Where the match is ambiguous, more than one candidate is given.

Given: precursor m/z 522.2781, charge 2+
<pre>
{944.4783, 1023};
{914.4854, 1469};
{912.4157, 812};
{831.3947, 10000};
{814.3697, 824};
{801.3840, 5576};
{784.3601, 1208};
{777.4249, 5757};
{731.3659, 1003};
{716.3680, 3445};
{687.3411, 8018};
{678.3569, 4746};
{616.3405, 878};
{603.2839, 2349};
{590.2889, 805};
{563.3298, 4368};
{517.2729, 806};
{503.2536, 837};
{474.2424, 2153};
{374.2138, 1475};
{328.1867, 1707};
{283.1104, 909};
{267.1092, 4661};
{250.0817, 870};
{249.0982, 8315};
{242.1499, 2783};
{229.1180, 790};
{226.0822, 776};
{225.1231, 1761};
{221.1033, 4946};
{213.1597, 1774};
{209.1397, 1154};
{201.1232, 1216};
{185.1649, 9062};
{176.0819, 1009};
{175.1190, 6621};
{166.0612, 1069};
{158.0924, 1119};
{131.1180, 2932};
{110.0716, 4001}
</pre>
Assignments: y1 (175.1190), y4 (474.2424), y5 (603.2839), y6 (716.3680), y7 (831.3947), y8 (944.4783), b2 (213.1597), b3 (328.1867), y1-NH3 (158.0924), y7-NH3 (814.3697), a2 (185.1649)
Suggested sequence: VIDIENGQR
Probability: 0.99
Mods: none; Chemical formula: C43H74N14O16; Calculated mass: 1042.5407 Da; Precursor mass error: +0.9 ppm; Intensity explained: 35%; Bonds covered: 6 of 8; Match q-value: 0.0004; Observed mass: 1042.542 Da; Order not shown by the fragments: N6-Q8

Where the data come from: Species in the dataset: Spodoptera frugiperda and Trichoplusia ni. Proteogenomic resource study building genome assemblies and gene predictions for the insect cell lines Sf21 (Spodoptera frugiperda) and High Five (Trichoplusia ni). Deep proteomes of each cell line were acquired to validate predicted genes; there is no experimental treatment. Experimental condition: strain: Sf21; material: cells; extract: tryptic peptides, high pH reversed-phase prefractionated; method: MaxQuant Andromeda peak list, HCD FTMS. The digestion used trypsin. Peaks come from MaxQuant's processed lists, in which most multiply charged fragments are given as 1+.